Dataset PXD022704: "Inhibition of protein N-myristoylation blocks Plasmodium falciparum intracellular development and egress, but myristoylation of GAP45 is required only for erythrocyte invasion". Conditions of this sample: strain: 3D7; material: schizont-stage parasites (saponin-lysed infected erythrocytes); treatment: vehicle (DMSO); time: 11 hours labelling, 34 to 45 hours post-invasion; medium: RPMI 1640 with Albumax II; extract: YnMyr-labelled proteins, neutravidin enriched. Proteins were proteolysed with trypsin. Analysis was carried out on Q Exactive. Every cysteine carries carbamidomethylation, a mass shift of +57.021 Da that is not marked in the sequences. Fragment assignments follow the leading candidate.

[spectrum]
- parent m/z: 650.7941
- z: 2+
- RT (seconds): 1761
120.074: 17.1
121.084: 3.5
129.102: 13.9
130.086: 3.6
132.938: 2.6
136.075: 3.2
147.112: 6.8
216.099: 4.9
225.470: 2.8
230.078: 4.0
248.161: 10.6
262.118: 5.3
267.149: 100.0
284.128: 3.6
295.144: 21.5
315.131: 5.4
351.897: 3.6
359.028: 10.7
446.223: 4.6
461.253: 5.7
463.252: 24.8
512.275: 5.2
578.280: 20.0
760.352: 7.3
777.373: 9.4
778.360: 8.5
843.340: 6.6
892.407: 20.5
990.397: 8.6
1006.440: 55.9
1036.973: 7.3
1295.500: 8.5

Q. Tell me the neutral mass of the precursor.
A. Using (m/z − 1.00728) × 2, the mass is 1299.574 Da.

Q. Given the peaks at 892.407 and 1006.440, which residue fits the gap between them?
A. With a residue mass of 114.043, asparagine (N) matches the gap of 114.033.

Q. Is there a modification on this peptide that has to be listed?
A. None to report.

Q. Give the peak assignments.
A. {"y(1) +K": 147.112, "y(2) +T": 248.161, "y(4) +NT": 463.252, "y(5) +D": 578.280, "y(7) +QA": 777.373, "y(8) +D": 892.407, "y(9) +N": 1006.440, "b(2) +FF": 295.144, "y(1)-18": 129.102, "y(1)-17": 130.086, "y(4)-17": 446.223, "y(7)-17": 760.352, "a(2)": 267.149, "internal-NT": 216.099, "internal-ND": 230.078, "internal-FN": 262.118, "internal-DQA": 315.131}

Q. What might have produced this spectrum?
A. FFNDQADNTTK (99%)

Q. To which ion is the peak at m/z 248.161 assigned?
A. The peak at m/z 248.161 is assigned to y(2), which represents the last 2 residues (TK), charge 1+.

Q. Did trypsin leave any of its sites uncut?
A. Zero.

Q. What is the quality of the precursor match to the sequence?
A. The error is +0.4 ppm, given a calculated m/z of 650.7938.

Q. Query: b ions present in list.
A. b2.